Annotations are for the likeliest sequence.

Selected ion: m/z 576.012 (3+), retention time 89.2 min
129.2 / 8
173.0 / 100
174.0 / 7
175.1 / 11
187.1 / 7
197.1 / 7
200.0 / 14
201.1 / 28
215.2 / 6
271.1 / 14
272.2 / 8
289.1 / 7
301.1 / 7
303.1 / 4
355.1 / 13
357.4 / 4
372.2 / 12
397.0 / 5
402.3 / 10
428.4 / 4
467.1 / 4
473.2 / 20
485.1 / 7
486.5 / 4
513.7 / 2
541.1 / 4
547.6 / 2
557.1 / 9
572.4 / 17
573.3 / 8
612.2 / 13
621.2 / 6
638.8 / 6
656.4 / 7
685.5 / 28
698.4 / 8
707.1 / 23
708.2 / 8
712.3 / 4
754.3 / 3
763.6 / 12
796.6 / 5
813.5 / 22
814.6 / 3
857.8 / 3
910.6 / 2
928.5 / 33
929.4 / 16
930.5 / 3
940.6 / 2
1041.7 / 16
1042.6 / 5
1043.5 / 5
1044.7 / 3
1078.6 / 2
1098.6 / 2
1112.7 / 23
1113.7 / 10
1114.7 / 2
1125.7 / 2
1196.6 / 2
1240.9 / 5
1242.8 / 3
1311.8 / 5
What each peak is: {"a2": 173.0, "y8": 928.5, "y6 or b7": 685.5, "b2": 201.1, "y10": 1112.7, "y13 2+": 707.1, "y7": 813.5, "y4": 473.2, "y5": 572.4, "y9 or b10": 1041.7, "y8 isotope": 929.4, "y2-H2O": 271.1, "y11-H2O 2+ or y11-NH3 2+": 612.2, "y14 2+": 763.6, "y1": 175.1, "y10 isotope": 1113.7, "y3": 402.3, "y10 2+": 557.1, "y5 isotope": 573.3, "y2": 289.1, "y12 2+": 656.4, "y11 2+": 621.2, "y11": 1240.9, "y12": 1311.8, "y7-NH3": 796.6, "b5": 486.5, "y7 isotope": 814.6, "y8-H2O": 910.6}
Plausible peptides:
1. SLITAQAIDKLVAINR (prob. 0.99)
Modified residues: none; Explained intensity: 71%; Order not fixed by the main ion series: S1-L2, A7-I8, K10-L11

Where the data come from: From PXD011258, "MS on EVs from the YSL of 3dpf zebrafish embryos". Sample: Danio rerio. The digestion used trypsin. Fragmentation was carried out by HCD, with LTQ Orbitrap as the instrument. Fragment m/z values are accurate only to about 0.5.